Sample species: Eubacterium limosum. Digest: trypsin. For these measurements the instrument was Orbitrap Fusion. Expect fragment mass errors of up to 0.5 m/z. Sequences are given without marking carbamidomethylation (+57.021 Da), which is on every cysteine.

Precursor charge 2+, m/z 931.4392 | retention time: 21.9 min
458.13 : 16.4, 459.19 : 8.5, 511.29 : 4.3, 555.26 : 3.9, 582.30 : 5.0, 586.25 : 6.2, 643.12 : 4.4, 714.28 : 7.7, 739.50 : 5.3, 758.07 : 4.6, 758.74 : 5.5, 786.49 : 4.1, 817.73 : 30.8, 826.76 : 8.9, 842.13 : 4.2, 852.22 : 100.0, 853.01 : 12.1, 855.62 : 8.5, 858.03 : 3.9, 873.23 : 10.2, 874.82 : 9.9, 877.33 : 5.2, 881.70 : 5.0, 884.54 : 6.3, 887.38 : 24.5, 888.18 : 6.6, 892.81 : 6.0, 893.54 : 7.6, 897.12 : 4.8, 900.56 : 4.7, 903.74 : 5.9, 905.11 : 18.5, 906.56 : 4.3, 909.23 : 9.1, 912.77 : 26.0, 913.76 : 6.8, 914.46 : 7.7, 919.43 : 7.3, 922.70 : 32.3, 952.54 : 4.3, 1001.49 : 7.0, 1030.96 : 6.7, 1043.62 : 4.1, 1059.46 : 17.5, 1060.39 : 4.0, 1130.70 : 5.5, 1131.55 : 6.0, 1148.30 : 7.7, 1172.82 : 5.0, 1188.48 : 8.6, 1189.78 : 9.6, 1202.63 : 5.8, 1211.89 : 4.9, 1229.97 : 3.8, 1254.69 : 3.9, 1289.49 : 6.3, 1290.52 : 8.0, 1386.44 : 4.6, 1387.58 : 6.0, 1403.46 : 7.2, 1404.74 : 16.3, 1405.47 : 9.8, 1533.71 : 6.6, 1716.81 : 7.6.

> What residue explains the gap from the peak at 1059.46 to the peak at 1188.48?
Taking the difference yields 129.02, in agreement with glutamate (E), residue mass 129.04.

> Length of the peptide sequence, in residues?
17 amino acid residues.

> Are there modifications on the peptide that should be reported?
None to report.

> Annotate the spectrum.
458.13: y(4); 586.25: y(5) +K; 643.12: y(6) +G; 714.28: y(7) +A; 1059.46: y(10) +SEE; 1188.48: y(11) +E; 1289.49: y(12) +T; 1403.46: y(13) +N; 817.73: y(15) 2+ +TE; 1148.30: b(10); 1404.74: b(13) +AGK; 555.26: b(5)-H2O; 873.23: b(8)-NH3; 1001.49: b(9)-H2O; 1387.58: b(13)-NH3; 922.70: p-H2O 2+; 1060.39: y(10) iso1

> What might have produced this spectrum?
DLTENTESEEAGKPVDK (almost certain)

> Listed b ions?
b10 and b13.

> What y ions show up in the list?
y4, y5, y6, y7, y10, y11, y12, y13 and y15.

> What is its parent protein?
Dipeptidase (B2M23_18215, A0AAC9W4N5), residues 94 to 110.